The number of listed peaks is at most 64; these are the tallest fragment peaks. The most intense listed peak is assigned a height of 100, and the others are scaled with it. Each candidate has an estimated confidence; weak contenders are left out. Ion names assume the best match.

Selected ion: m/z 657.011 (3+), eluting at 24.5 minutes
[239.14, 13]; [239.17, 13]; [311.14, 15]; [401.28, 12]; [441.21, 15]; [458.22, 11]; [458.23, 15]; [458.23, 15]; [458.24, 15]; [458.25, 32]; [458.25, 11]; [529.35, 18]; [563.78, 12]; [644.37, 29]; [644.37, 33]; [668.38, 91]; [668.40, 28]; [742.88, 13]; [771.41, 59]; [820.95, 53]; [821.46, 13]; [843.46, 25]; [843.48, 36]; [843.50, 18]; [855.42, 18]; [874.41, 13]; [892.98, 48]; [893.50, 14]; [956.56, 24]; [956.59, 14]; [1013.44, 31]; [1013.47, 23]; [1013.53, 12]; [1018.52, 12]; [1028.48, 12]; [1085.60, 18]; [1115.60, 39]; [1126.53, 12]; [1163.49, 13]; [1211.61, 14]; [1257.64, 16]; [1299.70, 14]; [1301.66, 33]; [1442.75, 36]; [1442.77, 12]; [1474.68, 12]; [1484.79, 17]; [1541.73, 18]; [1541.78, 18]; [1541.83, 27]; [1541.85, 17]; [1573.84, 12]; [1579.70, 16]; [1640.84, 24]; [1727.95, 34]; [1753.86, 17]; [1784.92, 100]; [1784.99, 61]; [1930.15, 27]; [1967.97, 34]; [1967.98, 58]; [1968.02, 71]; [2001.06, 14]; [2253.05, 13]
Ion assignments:
- 311.14: b4-H2O+
- 441.21: y4-NH3+
- 458.23: y4+
- 668.38: y6+
- 771.41: y13++
- 820.95: y14++
- 821.46: y14++ isotope
- 855.42: y15-H2O++
- 892.98: y16++
- 1115.60: b11+
- 1301.66: b12+
- 1442.75: y12+
- 1541.78: y13+
- 1640.84: y14+
- 1727.95: y15+
- 1784.92: y16+
Best hit: SPGSVVFRNGNWPIPGER
Est. probability: 90%
Alternative assignments: none found
Mods: none
Calculated mass: 1967.9966 Da
Explained intensity: 38%
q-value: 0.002
Protein match: Renin receptor (ATP6AP2, O75787)
Protein's organism: Homo sapiens
Measured neutral mass: 1968.011 Da
Residues the ladder does not order: S1-P2, F7-N11, P13-I14, P15-R18

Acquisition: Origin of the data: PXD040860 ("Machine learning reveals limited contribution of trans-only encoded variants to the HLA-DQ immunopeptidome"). Organism(s): Homo sapiens. Recorded for this sample: run type: fraction series; strain: IHW09063; material: HLA-homozygous B lymphoblastoid cells; medium: RPMI with 15% fetal bovine serum and sodium pyruvate; extract: HLA-DQ-bound peptides (SPVL3 antibody affinity eluate); fraction: RP-HPLC fraction 22. These are peptides measured without any protease digest. The data come from TripleTOF 5600.